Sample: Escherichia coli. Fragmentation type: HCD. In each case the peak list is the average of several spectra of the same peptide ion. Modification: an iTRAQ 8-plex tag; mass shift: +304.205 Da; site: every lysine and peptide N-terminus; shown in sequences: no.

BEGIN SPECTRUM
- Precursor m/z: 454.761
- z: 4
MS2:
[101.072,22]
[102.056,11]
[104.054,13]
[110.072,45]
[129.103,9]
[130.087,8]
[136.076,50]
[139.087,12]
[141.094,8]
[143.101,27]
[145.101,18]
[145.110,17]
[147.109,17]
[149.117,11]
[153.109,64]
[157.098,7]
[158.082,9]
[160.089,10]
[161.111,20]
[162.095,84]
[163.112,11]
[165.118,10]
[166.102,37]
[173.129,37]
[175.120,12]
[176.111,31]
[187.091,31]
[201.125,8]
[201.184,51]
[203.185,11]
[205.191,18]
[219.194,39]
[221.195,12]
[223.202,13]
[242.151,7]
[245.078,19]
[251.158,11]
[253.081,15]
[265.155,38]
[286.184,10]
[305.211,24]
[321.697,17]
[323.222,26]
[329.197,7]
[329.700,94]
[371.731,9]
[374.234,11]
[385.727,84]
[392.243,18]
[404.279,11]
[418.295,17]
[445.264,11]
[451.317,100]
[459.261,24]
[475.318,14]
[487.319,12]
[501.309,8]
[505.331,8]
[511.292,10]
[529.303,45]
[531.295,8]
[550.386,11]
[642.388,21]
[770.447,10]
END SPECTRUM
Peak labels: {"y1 +K": 451.317, "b1 +S": 392.243, "b2 +H": 529.303, "b2^2+": 265.155, "b3 +I": 642.388, "b3^2+": 321.697, "b4 +Q": 770.447, "b4^2+": 385.727, "b5^2+ +F": 459.261, "b2-H2O": 511.292, "a2": 501.309, "immonium Q": 101.072, "immonium H": 110.072, "immonium Y": 136.076, "cleaved tag": 305.211}
Interpretation: SHIQFYDGIK, probability 99%
Mods: only the fixed ones; Theoretical neutral mass: 1815.0140 Da; Bonds covered: 6 of 9; Protein match: Ribonucleoside-diphosphate reductase 1 subunit alpha (nrdA, P00452); Position in protein: 45-54